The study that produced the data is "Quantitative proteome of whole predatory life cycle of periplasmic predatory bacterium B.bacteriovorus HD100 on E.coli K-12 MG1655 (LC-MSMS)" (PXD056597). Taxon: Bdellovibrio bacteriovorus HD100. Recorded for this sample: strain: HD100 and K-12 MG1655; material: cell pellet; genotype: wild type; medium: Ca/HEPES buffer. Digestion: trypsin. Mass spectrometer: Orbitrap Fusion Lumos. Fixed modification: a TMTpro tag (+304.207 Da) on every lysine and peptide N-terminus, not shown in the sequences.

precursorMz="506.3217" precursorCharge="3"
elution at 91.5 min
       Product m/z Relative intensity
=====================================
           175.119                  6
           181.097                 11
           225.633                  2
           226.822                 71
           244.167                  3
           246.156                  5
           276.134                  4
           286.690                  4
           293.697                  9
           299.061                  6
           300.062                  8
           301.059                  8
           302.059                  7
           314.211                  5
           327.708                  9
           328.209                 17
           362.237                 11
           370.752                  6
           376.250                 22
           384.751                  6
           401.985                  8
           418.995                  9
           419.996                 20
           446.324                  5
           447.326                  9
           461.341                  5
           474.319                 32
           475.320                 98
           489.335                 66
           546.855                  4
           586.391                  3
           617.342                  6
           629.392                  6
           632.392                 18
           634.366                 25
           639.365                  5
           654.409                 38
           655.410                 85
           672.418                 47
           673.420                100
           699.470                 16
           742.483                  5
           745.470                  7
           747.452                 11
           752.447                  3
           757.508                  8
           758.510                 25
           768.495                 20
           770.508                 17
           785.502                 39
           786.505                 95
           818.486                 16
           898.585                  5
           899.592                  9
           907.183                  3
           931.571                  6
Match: AIPLAIQFLAR
Estimated confidence: 0.99
Modified residues: only the fixed ones | Molecular formula: C66[13C]7H122N16[15N]2O16 | Mass error: -1.9 ppm | Matched intensity: 19% | Backbone bonds with an ion: 8 of 10 | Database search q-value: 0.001 | From protein: Uncharacterized protein (Bd3554, Q6MHI8) | Stretches of unproven order: Q7-L9
Ions assigned: y1 at 175.12; y2 at 246.16; b1 at 376.25; a2 at 461.34; b2 at 489.34; b3 at 586.39; y5-17 at 617.34; y5 at 634.37; b4 at 699.47; y6 at 747.45; b5 at 770.51; y7 at 818.49; y8 at 931.57